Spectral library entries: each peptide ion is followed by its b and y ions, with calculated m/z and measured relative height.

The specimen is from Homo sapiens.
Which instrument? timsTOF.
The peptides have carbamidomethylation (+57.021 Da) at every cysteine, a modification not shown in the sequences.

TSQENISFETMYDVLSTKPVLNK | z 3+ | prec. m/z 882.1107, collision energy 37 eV
261.156   36 y2
317.146   85 b3
374.240   98 y3
400.255   107 y7^2
443.771   151 y8^2
446.188   301 b4
473.308   123 y4
500.313   84 y9^2
549.848   105 y10^2
560.231   267 b5
570.361   320 y5
607.361   67 y11^2
673.315   539 b6
688.893   55 y12^2
698.456   88 y6
754.413   57 y13^2
760.347   130 b7
799.504   23 y7
804.937   102 y14^2
869.458   256 y15^2
886.536   124 y8
907.416   123 b8
942.992   168 y16^2
986.508   999 y17^2
999.620   42 y9
1036.458   54 b9
1043.050   200 y18^2
1086.512   37 b19^2
1098.688   91 y10
1100.072   279 y19^2
1137.506   55 b10
1164.593   90 y20^2
1192.588   40 b21^2
1213.715   69 y11
1228.623   99 y21^2
1272.139   68 y22^2
1376.778   31 y12
1507.819   35 y13
1546.637   33 b13
1608.867   39 y14

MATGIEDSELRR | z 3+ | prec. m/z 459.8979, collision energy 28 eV
304.133   200 b3
330.693   390 y5^2
388.206   490 y6^2
444.304   109 y3
452.728   178 y7^2
474.238   278 b5
509.270   267 y8^2
537.781   448 y9^2
588.304   852 y10^2
603.281   189 b6
623.823   999 y11^2
660.379   95 y5
775.406   128 y6
904.448   139 y7

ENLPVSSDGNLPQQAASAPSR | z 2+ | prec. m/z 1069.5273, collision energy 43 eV
357.177   703 b3
359.204   999 y3
430.241   503 y4
517.273   489 y5
553.298   544 b5
588.310   448 y6
659.347   565 y7
727.362   489 b7
787.406   620 y8
842.389   386 b8
915.464   531 y9
1012.517   214 y10
1013.453   675 b10
1125.601   303 y11
1126.537   303 b11
1411.692   413 y14
1498.724   386 y15
1550.745   282 b15

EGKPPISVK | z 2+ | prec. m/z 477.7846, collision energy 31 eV
246.181   224 y2
333.213   114 y3
412.219   151 b4
446.297   195 y4
543.350   315 y5
640.403   999 y6
709.388   88 b7
768.498   81 y7
808.456   177 b8
825.519   125 y8

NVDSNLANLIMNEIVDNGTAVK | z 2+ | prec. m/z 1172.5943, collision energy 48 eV
329.146   575 b3
416.178   340 b4
418.266   802 y4
475.287   348 y5
589.330   999 y6
643.305   280 b6
704.357   333 y7
714.342   462 b7
803.426   492 y8
828.385   242 b8
916.510   530 y9
941.469   477 b9
1045.552   719 y10
1054.553   363 b10
1159.595   870 y11
1185.593   325 b11
1290.636   348 y12
1299.636   711 b12
1403.720   757 y13
1428.679   590 b13
1516.804   212 y14

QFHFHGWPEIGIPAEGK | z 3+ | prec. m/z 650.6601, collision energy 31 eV
333.177   711 y3
501.267   235 y5
505.779   919 y10^2
519.241   838 b8^2
583.762   590 b9^2
598.819   235 y11^2
614.351   711 y6
640.304   402 b10^2
668.815   999 b11^2
671.372   483 y7
695.859   449 y13^2
697.320   194 b5
725.357   422 b12^2
754.342   402 b6
784.456   248 y8
837.923   858 y15^2
913.499   577 y9
940.421   349 b7
1010.552   422 y10
1166.517   516 b9
1336.622   255 b11

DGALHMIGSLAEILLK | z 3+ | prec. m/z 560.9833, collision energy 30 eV
260.197   394 y2
373.281   292 y3
486.365   227 y4
494.236   324 b5
598.292   508 b12^2
615.408   842 y5
625.276   302 b6
662.886   335 y12^2
686.445   540 y6
738.360   497 b7
795.382   243 b8
799.529   324 y7
882.414   999 b9
886.561   238 y8
943.582   297 y9
995.498   205 b10